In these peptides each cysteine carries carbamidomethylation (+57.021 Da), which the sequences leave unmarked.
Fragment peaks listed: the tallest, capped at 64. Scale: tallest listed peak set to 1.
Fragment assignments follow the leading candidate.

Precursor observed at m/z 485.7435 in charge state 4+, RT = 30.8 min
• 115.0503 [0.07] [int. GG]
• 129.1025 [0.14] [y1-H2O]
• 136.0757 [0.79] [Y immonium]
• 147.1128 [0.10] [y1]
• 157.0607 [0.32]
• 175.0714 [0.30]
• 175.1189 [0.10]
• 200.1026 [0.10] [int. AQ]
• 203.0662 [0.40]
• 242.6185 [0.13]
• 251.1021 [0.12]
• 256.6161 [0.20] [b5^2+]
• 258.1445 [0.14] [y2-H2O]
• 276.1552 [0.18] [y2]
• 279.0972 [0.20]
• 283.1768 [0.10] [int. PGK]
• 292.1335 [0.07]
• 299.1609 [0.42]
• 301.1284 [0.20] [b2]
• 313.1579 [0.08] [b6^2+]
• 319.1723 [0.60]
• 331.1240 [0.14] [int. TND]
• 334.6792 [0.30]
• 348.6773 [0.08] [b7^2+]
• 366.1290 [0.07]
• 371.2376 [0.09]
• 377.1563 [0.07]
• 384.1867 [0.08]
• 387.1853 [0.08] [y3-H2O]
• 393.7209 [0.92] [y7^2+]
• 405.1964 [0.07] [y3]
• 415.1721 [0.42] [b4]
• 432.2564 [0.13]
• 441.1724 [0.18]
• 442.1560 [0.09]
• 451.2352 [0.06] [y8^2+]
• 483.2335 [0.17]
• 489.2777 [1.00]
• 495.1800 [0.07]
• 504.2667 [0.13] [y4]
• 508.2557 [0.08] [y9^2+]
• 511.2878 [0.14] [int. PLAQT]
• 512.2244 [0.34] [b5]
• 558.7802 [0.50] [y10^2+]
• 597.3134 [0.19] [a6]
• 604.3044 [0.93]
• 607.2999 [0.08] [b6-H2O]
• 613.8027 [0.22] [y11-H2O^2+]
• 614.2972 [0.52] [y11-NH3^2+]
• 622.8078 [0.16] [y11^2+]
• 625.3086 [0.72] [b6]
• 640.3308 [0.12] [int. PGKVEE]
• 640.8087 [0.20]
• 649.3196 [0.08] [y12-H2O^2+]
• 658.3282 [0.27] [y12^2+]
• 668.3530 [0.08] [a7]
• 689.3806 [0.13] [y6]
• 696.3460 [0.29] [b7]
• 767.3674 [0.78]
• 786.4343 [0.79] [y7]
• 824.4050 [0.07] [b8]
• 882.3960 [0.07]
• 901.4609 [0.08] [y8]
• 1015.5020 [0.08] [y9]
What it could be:
1. YHGGPLAQTNDPGKVEEK	0.99
Calculated mass: 1938.9436 Da
Precursor mass error: +0.7 ppm
Matched intensity: 56%
Backbone bonds with an ion: 14 of 17
From protein: Leucine-rich repeat and transmembrane domain-containing protein 1 (LRTM1, Q9HBL6)

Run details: The sample was prepared from Homo sapiens. Fragmentation mode: HCD.